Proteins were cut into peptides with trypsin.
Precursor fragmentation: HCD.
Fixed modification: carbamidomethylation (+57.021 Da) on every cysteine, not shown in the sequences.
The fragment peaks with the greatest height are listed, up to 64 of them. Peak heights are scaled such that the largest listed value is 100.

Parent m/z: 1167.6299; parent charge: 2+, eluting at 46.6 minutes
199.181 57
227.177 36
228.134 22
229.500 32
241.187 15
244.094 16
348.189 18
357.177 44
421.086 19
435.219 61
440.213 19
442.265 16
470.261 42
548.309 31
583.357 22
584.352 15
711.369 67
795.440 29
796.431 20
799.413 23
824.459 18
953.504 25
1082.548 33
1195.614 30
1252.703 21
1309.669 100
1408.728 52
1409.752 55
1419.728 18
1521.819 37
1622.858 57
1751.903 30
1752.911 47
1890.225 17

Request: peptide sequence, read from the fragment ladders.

Converting the precursor at m/z 1167.6299 (2+) to neutral mass gives 2333.245 Da.

y fragments, read from the C-terminus, starting with one water and one proton (19.018):
y? 348.189: +329.171 = a gap (residues unknown)
y? 435.219: +87.030 = S
y? 548.309: +113.090 = L/I
y? 711.369: +163.060 = Y
y? 824.459: +113.090 = L/I
y? 953.504: +129.045 = E
y? 1082.548: +129.044 = E
y? 1195.614: +113.066 = L/I
y? 1309.669: +114.055 = N
y? 1408.728: +99.059 = V
y? 1521.819: +113.091 = L/I
y? 1622.858: +101.039 = T
y? 1751.903: +129.045 = E
The whole peptide (MH+) lies 582.35 above the last y ion, matching a gap (residues unknown)

b series, read from the N-terminus, starting from a proton (1.007):
b2 227.177: +226.170 = maybe L/I + L/I
b4 470.261: +243.084 = possibly D + Q, or E + N, or G + W (order not shown)
b? 1252.703: +782.442 = a gap (residues unknown)

Across the two ladders, b 470.261 to the complement of y 1751.903: 113.10 = L/I

What the steps support is (226.170 Da)(243.084 Da)LETLVNLEELYLS(329.171 Da); they leave the rest open. L is written for L/I.

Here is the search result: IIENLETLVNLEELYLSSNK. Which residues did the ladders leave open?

226.170 Da is II, whose residues add up to 226.168.
243.084 Da is EN, whose residues add up to 243.086.
329.171 Da is SNK, whose residues add up to 329.170.
The whole peptide comes to 2333.237 Da, against 2333.245 measured.

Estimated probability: 99%
Ions assigned:
* 1309.669 = y11
* 711.369 = y6
* 435.219 = y4
* 199.181 = a2
* 1622.858 = y14
* 1408.728 = y12
* 1752.911 = y15 iso1
* 357.177 = int(IEN)
* 470.261 = b4
* 1521.819 = y13
* 227.177 = b2
* 1082.548 = y9
* 548.309 = y5
* 1751.903 = y15
* 1195.614 = y10
* 795.440 = b7-H2O
* 953.504 = y8
* 228.134 = int(NL)
* 1252.703 = b11
* 824.459 = y7
* 348.189 = y3
* 244.094 = int(EN)
* 442.265 = a4